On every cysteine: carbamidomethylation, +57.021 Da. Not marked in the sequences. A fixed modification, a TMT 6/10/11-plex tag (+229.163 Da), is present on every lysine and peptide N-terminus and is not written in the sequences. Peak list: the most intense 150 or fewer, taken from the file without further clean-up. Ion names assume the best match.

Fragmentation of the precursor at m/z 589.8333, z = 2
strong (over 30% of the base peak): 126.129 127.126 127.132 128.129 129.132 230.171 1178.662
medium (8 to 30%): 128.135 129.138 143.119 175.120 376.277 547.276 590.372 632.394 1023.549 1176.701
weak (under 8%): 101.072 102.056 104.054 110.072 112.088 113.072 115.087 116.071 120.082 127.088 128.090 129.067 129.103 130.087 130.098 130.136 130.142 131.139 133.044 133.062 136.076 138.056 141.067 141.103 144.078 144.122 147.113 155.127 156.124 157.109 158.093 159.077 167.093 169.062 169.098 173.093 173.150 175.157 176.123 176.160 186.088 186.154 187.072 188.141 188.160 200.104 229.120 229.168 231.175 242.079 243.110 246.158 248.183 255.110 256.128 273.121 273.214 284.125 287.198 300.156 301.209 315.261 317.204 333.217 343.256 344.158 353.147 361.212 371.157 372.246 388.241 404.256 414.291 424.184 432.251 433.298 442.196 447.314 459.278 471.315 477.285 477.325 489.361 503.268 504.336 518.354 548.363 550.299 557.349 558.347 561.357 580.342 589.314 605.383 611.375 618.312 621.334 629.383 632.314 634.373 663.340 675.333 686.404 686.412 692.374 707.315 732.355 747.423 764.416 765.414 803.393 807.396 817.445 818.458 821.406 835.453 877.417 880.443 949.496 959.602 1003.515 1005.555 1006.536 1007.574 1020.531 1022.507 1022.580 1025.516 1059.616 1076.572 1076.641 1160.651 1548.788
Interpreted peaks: 376.277 (y1 +K), 447.314 (y2 +A), 504.336 (y3 +G), 561.357 (y4 +G), 632.394 (y5 +A), 747.423 (y6 +D), 818.458 (y7 +A), 361.212 (b1 +M), 432.251 (b2 +A), 547.276 (b3 +D), 618.312 (b4 +A), 675.333 (b5 +G), 732.355 (b6 +G), 803.393 (b7 +A), 333.217 (a1), 404.256 (a2), 1178.662 (p), 186.088 (internal AGG), 104.054 (imm(M)), 230.171 (whole tag), 126.129 (reporter ion), 127.126 (reporter ion), 127.132 (reporter ion), 128.129 (reporter ion), 128.135 (reporter ion), 129.132 (reporter ion), 129.138 (reporter ion), 130.136 (reporter ion), 130.142 (reporter ion), 131.139 (reporter ion), 231.175 (whole tag isotope)
Proposed peptide: MADAGGAK, firm, 99%
Elemental formula: C44[13C]8H89N11[15N]2O15S | Calculated mass: 1177.6531 Da | Precursor error: -0.9 ppm | Matched intensity: 69% | Bond coverage: 7 of 7 | Peptide ends: one end was not made by the enzyme

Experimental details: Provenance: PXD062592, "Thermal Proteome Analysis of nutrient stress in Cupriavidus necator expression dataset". Sample origin: Cupriavidus necator H16. Experimental condition: strain: H16; material: cells. For digestion, trypsin was used. MS used: Q Exactive. These are deconvoluted peaks, so an ion of higher charge, the precursor included, can appear at its 1+ m/z.